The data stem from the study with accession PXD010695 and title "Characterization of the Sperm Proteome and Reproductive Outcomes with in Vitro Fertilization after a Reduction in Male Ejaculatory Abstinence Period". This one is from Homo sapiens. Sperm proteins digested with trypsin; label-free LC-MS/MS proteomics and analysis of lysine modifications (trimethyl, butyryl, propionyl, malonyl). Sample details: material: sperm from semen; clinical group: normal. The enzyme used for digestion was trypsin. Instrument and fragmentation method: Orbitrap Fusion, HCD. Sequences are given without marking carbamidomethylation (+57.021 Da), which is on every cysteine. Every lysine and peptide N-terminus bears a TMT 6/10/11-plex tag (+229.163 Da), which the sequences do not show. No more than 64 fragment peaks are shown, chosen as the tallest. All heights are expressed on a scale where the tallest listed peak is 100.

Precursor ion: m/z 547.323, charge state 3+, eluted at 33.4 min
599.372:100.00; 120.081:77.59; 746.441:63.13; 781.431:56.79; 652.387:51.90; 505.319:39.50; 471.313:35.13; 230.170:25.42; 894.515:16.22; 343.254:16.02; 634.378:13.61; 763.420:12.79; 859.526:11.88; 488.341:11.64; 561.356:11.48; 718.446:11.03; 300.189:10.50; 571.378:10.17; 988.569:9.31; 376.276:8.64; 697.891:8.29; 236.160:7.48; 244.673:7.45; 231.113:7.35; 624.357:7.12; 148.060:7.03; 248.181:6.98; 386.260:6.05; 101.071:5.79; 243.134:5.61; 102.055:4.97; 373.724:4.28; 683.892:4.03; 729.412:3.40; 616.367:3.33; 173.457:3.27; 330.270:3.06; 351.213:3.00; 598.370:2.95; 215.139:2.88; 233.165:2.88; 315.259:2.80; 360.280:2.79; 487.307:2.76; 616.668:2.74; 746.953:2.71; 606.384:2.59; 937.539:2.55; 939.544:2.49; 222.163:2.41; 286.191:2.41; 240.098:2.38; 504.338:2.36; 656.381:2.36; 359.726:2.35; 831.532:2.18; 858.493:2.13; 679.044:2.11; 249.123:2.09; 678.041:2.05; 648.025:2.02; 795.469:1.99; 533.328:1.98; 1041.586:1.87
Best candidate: LQQFLEFKE [99%]
Modifications: only the fixed ones
Formula: C72[13C]8H124N14[15N]2O20
Matched intensity: 79%
Backbone bonds with an ion: 8 of 8
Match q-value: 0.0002
Protein's organism: Homo sapiens
Precursor neutral mass: 1638.947 Da
Stretches of unproven order: none
Labelled peaks: Q immonium = 101.07; E immonium = 102.06; F immonium = 120.08; y1 = 148.06; int(LE-CO) = 215.14; whole tag = 230.17; int(LE) = 243.13; a1 = 315.26; b1 = 343.25; b2 = 471.31; y2-H2O = 487.31; y2 = 505.32; a3 = 571.38; b3 = 599.37; y3-H2O = 634.38; y3 = 652.39; a4 = 718.45; b4-NH3 = 729.41; b4 = 746.44; b8^2+ = 746.95; y4-H2O = 763.42; y4 = 781.43; a5 = 831.53; b5 = 859.53; y5 = 894.52; b6 = 988.57; y6 = 1041.59